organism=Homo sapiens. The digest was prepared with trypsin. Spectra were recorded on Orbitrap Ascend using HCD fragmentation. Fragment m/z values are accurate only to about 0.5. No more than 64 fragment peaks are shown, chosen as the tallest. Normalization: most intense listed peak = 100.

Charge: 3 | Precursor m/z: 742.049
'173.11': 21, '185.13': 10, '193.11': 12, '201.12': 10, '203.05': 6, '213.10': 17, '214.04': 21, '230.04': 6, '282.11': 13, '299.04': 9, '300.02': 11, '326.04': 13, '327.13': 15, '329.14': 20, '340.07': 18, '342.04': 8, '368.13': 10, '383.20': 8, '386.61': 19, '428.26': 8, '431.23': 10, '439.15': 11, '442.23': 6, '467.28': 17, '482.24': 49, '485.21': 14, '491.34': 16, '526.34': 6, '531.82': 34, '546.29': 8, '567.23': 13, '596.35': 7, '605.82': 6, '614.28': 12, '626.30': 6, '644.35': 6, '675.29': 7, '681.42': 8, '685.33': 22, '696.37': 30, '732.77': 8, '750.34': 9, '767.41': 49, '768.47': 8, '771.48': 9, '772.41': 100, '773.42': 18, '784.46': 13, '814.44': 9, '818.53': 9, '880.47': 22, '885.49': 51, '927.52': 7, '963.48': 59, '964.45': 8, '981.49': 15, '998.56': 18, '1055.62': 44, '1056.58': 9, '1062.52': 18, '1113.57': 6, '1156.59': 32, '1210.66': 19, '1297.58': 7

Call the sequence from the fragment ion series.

The precursor's neutral mass is 2223.125 Da, given m/z 742.049 and charge 3+.

y ladder from the C-terminus, baseline water + proton = 19.018:
y ion 185.13: +166.11 = a gap of unknown composition
y ion 431.23: +246.10 = a mass that would fit D + M, or F + V, or M(+15.99) + V
y ion 546.29: +115.06 = D
y ion 675.29: +129.00 = E
y ion 772.41: +97.12 = P
y ion 885.49: +113.08 = L/I
y ion 998.56: +113.07 = L/I
y ion 1113.57: +115.01 = D
y ion 1210.66: +97.09 = P
y ion 1297.58: +86.92 = S
Subtract the last y ion from the whole peptide (MH+): 926.55 = a gap of unknown composition

The b series is read from the N-terminus and starts from a proton (1.007):
b2 230.04: +229.03 = a mass that would fit D + N, or K/Q + T
b3 329.14: +99.10 = V
b4 442.23: +113.09 = L/I
b6 644.35: +202.12 = a mass that would fit A + M, or D + S, or T + T
b8 814.44: +170.09 = a mass that would fit A + V, or G + L/I
b9 927.52: +113.08 = L/I

These steps get as far as [229.03]VL[202.12][170.09]LSPDLLPED[246.10][166.11], leaving the gaps open. Each L may be isoleucine.

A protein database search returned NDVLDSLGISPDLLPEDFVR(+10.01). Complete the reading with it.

Gap 229.03 -> ND (229.070)
Gap 202.12 -> DS (202.059)
Gap 170.09 -> LG (170.106)
Gap 246.10 -> FV (246.137)
Gap 166.11 -> R(+10.01) (166.109)
Peptide mass: 2223.130 Da (calculated).

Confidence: firm
Annotated peaks:
- y1, 185.13
- b2-NH3, 213.10
- b2, 230.04
- b3, 329.14
- y3, 431.23
- b4, 442.23
- y4, 546.29
- y10++, 605.82
- b12++, 614.28
- b6-H2O, 626.30
- b6, 644.35
- y5, 675.29
- y6, 772.41
- y6 isotope, 773.42
- b8, 814.44
- y7, 885.49
- b9, 927.52
- y8-NH3, 981.49
- y8, 998.56
- y19++, 1055.62
- y9, 1113.57
- y10, 1210.66
- y11, 1297.58